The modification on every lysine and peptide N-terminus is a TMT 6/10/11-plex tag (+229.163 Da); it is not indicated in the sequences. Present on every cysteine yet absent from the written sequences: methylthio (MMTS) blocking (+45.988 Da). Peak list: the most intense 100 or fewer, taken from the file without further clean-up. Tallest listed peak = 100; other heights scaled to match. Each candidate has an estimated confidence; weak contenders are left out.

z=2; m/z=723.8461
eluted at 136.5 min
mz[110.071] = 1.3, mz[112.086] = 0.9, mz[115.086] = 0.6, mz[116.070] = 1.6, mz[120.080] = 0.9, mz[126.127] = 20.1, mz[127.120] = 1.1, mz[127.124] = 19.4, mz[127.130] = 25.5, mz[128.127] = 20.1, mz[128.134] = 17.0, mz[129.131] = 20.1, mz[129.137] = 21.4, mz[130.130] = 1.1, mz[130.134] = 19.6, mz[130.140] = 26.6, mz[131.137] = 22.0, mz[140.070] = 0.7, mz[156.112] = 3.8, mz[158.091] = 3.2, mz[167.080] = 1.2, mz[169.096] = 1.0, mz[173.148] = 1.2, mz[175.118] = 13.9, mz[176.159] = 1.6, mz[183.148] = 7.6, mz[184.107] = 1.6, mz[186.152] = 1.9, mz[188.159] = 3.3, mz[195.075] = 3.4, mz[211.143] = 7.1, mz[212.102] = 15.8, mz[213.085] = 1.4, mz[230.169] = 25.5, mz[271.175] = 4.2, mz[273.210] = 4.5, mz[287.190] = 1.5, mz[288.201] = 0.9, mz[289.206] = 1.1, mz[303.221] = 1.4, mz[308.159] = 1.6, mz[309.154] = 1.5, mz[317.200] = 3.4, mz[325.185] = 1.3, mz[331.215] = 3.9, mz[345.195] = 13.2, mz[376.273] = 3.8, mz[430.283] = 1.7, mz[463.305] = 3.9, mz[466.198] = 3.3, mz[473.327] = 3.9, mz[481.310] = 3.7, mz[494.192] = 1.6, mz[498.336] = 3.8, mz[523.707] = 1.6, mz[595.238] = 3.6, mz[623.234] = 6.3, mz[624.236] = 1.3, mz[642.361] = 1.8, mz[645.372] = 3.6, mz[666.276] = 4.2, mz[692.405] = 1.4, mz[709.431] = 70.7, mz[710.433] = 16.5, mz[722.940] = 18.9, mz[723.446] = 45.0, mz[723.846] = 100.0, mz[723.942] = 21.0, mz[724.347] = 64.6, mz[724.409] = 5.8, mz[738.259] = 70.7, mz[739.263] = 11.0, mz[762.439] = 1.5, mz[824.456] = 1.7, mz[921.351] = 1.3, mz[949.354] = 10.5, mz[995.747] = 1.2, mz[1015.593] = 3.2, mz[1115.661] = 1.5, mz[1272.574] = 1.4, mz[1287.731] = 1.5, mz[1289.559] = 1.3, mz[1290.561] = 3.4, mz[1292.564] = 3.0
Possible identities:
1) DCEDPNPLIR: near certain
PTMs: only the fixed ones
Monoisotopic mass: 1445.6846 Da
Precursor neutral mass: 1445.678 Da
Order not fixed by the main ion series: P5-N6, P7-L8
Assigned peaks: immonium R-NH3 (112.086), reporter (126.127), reporter (127.120), reporter (127.124), reporter (127.130), reporter (128.127), reporter (128.134), reporter (129.131), reporter (129.137), reporter (130.130), reporter (130.134), reporter (130.140), reporter (131.137), y1-NH3 (158.091), y1 (175.118), int(PL-CO) (183.148), int(PN-CO) (184.107), int(PL) (211.143), int(PN) (212.102), int(DP) (213.085), whole tag (230.169), y2-NH3 (271.175), y2 (288.201), int(PNP) (309.154), a1 (317.200), int(NPL) (325.185), b1 (345.195), a2 (466.198), y4-NH3 (481.310), b2 (494.192), y4 (498.336), a3 (595.238), b3 (623.234), b3 iso1 (624.236), y6-NH3 (692.405), y6 (709.431), y6 iso1 (710.433), prec^2 (723.846), prec^2 iso1 (724.347), b4 (738.259), b4 iso1 (739.263), y7 (824.456), b6 (949.354), b9 (1272.574)

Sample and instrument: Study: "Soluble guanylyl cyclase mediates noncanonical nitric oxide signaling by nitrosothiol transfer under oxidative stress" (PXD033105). The study covers Mus musculus and Rattus norvegicus. Digest: trypsin. Acquired on Q Exactive HF.